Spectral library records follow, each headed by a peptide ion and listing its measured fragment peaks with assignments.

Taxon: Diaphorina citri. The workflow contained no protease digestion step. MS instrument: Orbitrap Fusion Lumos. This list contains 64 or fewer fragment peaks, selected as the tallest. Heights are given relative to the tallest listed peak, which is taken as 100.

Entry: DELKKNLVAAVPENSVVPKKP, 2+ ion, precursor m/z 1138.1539
110.072  8
126.055  38
129.102  100
136.076  8
138.055  19
144.066  16
149.585  4
178.234  26
186.075  29
192.065  5
201.124  5
204.086  40
226.154  90 (y(2)-18)
242.187  24 (internal LK)
244.164  29 (y(2))
245.076  32 (b(2))
257.198  20 (internal KK)
341.147  10 (internal PEN)
354.248  76 (y(3)-18)
355.257  16
358.160  6 (b(3))
361.874  5
376.275  5
428.179  6 (internal PENS)
453.319  8 (internal VPKK)
469.313  72 (y(4))
509.238  6
568.382  9 (y(5))
608.307  6
609.297  5
614.350  18 (b(5))
626.211  5
626.320  27
696.474  5
728.396  18 (b(6))
841.477  29 (b(7))
902.013  5
940.541  32 (b(8))
941.556  9
979.553  23 (y(9)-18)
980.571  8
1011.596  10
1017.113  6
1072.138  6 (y(20)-17^2)
1080.627  30 (b(20)^2)
1081.106  30
1082.616  9 (b(10))
1094.637  42
1095.627  26
1120.603  7
1129.633  17 (parent-17^2)
1145.602  7
1181.686  43 (b(11))
1193.689  9 (y(11))
1194.709  6
1220.687  7
1264.722  9 (y(12))
1335.779  25 (y(13))
1434.828  17 (y(14))
1547.917  8 (y(15))
1661.932  8
1806.989  16 (b(17))
1808.021  7
1893.610  5
P(correct): 0.99

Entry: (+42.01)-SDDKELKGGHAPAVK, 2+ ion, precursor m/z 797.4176
110.072  7 (immonium H)
129.102  85 (y(1)-18)
130.087  6 (y(1)-17)
141.103  8 (internal AP-28)
147.113  14 (y(1))
169.097  31 (internal AP)
178.212  8
226.118  13
227.067  11 (b(2)-18)
231.062  6 (internal DD)
240.136  10 (internal APA)
244.129  12 (internal DK)
246.181  23 (y(2))
268.165  21 (internal PAV)
317.221  9 (y(3))
323.144  18 (internal GGHA)
341.150  6
358.212  8
360.218  7
390.221  7
414.271  100 (y(4))
451.241  15
470.193  9 (b(4)-18)
485.308  18 (y(5))
488.202  9 (b(4))
564.324  14
576.791  7
581.784  6 (b(11)-18^2)
590.307  9
590.781  23 (b(11)^2)
599.232  24 (b(5)-18)
601.287  5
603.797  6
617.242  49 (b(5))
617.872  11 (y(12)^2)
622.367  6 (y(6))
639.309  10 (b(12)^2)
660.827  13
665.835  6
674.830  26 (b(13)^2)
675.345  27
675.888  8
679.393  7 (y(7))
693.370  12
702.335  6 (a(6))
710.362  13
718.408  10
720.206  16
724.363  19 (b(14)^2)
730.324  17 (b(6))
733.388  4
736.410  40 (y(8))
779.259  8
788.411  14 (parent-18^2)
858.425  6 (b(7))
864.507  30 (y(9))
936.493  7
977.591  23 (y(10))
1081.532  6 (a(10))
1106.633  18 (y(11))
1109.523  11 (b(10))
1152.578  9
1162.549  5 (b(11)-18)
1180.561  33 (b(11))
P(correct): 0.99

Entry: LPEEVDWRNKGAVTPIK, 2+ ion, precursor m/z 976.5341
129.102  18 (y(1)-18)
130.086  9 (y(1)-17)
147.112  32 (y(1))
183.149  49 (a(2))
199.107  10 (internal TP)
211.144  33 (b(2))
227.102  15 (internal PE)
260.196  15 (y(2))
309.181  5
339.238  5 (y(3)-18)
340.186  8 (b(3))
356.144  17 (internal PEE)
357.249  100 (y(3))
414.269  6
440.288  5 (y(4)-18)
455.213  9 (internal PEEV)
458.296  30 (y(4))
469.228  15 (b(4))
540.300  5 (a(5))
568.296  6 (b(5))
570.239  10 (internal PEEVD)
635.375  15 (y(11)^2)
683.324  15 (b(6))
685.431  7
698.350  6 (b(12)^2)
733.885  8
741.872  9
790.403  7
798.414  11 (b(14)^2)
798.913  11 (b(14)^2 isotope)
807.443  5
812.450  5
825.425  5
838.433  6 (b(15)-17^2)
846.931  9 (b(15)^2)
847.437  10 (b(15)^2 isotope)
885.513  5
889.988  6
895.491  8
903.477  6 (b(16)^2)
903.985  8 (b(16)^2 isotope)
911.981  5
912.988  5
913.499  11
919.993  17 (y(16)^2)
920.491  24 (y(16)^2 isotope)
954.514  5
967.532  13 (parent-18^2)
968.027  27 (parent-17^2)
1025.508  5 (b(8))
1267.646  6 (b(10))
1269.740  15 (y(11))
1384.776  5 (y(12))
1385.734  6
1395.697  5 (b(12))
1466.777  13 (a(13))
1494.765  8 (b(13))
1495.772  9 (b(13) isotope)
1551.802  8
1552.792  10
1567.822  9 (a(14))
1568.820  10 (a(14) isotope)
1577.808  11 (b(14)-18)
1595.824  13 (b(14))
P(correct): 0.99

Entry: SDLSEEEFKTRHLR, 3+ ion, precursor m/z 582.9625
102.055  1 (immonium E)
110.071  3 (immonium H)
115.050  3
120.081  1 (immonium F)
126.055  2
129.102  14
131.081  2
134.081  2
136.076  3
157.061  13
173.128  3 (internal LS-28)
175.071  12 (a(2))
175.119  10 (y(1))
189.087  1 (internal SE-28)
201.123  9 (internal LS)
203.066  18 (b(2))
217.081  2 (internal SE)
226.155  2
229.118  1 (internal DL)
244.213  4
259.090  1 (internal EE)
260.112  2
260.149  2
270.144  3
288.202  1 (y(2))
298.139  1 (b(3)-18)
300.202  1
316.149  4 (b(3))
375.233  2
385.170  2 (b(4)-18)
403.184  1 (b(4))
405.757  1 (y(6)^2)
410.120  2
425.262  4 (y(3))
442.901  1
462.227  3
468.292  1
477.915  2 (y(11)^3)
479.290  8 (y(7)^2)
486.274  2
515.610  3 (y(12)^3)
535.303  1 (y(8)-17^2)
543.811  11 (y(8)^2)
565.308  2
576.959  1 (parent-18^3)
599.327  2 (y(9)-18^2)
599.823  4 (y(9)-17^2)
608.332  22 (y(9)^2)
663.848  5 (y(10)-18^2)
664.346  6 (y(10)-17^2)
665.382  2 (y(5)-17)
672.854  28 (y(10)^2)
686.353  2
698.859  2
699.351  2
707.365  7 (y(11)-18^2)
707.861  12 (y(11)-17^2)
716.370  100 (y(11)^2)
721.363  2
763.908  4 (y(12)-18^2)
764.404  6 (y(12)-17^2)
772.912  33 (y(12)^2)
830.427  7 (y(13)^2)
1257.613  2
P(correct): 0.99